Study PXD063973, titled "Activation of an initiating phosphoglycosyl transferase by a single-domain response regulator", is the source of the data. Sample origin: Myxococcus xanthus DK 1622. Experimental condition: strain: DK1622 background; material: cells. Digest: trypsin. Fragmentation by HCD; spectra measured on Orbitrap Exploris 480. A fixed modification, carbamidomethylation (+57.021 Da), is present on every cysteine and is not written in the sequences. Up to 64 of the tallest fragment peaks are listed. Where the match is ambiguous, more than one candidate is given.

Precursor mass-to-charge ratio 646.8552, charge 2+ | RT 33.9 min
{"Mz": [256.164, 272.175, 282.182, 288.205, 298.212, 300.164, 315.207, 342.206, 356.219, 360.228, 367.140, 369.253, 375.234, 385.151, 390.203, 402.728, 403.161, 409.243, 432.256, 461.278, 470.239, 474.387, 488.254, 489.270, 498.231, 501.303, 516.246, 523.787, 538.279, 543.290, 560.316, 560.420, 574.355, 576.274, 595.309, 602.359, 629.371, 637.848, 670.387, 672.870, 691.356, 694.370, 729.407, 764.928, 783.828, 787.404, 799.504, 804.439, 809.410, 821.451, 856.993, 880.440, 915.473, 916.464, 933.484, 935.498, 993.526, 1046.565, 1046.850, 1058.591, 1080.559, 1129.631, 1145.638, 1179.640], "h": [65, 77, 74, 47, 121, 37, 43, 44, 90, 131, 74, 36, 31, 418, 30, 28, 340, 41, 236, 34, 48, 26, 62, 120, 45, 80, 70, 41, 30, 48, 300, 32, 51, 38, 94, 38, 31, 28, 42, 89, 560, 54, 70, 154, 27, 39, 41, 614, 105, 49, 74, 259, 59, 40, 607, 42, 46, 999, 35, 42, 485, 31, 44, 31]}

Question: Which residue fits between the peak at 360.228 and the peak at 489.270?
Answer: The gap amounts to 129.042; the matching residue is glutamate (E) at residue mass 129.043.

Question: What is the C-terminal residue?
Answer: R, that is, arginine.

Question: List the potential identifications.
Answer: FVLELMQGSLR
P(correct): 0.99

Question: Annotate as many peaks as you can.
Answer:
y(2)	288.21
LEL internal	356.22
b(3)	360.23
y(3)	375.23
y(7) 2+	402.73
y(4)	432.26
a(4)	461.28
b(4)	489.27
y(9) 2+	523.79
y(5)-NH3	543.29
y(5)	560.32
b(5)	602.36
prec-H2O 2+	637.85
y(6)	691.36
y(7)-NH3	787.40
y(7)	804.44
y(8)-H2O	915.47
y(8)-NH3	916.46
y(8)	933.48
y(9)	1046.57
y(10)	1145.64

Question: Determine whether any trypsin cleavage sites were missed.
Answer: No missed cleavages.

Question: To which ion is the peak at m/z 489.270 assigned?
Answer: The m/z 489.270 peak is b(4), meaning the first 4 residues (FVLE), charge 1+.

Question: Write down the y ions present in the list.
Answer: y2, y3, y4, y5, y6, y7, y8, y9 and y10.

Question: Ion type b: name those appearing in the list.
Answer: b3, b4 and b5.